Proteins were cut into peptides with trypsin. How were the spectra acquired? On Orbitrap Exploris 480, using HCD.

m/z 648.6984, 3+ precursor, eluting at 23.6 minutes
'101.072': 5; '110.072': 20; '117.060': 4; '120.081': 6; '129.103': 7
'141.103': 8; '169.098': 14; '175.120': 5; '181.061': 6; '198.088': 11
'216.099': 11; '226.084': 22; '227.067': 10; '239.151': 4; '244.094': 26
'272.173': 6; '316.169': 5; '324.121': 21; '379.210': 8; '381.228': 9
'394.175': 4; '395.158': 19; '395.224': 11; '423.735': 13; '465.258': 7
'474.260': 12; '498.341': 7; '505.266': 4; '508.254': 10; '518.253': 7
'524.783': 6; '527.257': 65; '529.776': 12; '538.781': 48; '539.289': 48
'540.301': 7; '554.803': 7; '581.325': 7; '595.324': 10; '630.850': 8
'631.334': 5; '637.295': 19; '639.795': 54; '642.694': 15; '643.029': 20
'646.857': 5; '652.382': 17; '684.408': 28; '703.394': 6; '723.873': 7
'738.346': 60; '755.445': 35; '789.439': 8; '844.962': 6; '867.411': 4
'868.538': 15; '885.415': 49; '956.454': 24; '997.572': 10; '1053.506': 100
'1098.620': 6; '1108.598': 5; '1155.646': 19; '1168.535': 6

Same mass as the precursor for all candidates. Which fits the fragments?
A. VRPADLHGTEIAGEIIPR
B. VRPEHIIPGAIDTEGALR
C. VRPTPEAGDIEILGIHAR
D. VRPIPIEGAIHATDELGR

Choice A, VRPADLHGTEIAGEIIPR.

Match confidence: 99%
Fragment assignments:
110.072	immonium H
120.081	b2-NH3++
175.120	y1+
239.151	b2-NH3+
272.173	y2+
395.224	b7++
423.735	b8++
465.258	b9-H2O++
474.260	b9++
498.341	y4+
529.776	b10-H2O++
538.781	b10++
595.324	b11++
642.694	precursor-H2O+++
643.029	precursor-NH3+++
646.857	y12++
652.382	b6+
684.408	y6+
703.394	y13++
723.873	b14++
755.445	y7+
789.439	b7+
844.962	y16++
868.538	y8+
997.572	y9+
1098.620	y10+
1155.646	y11+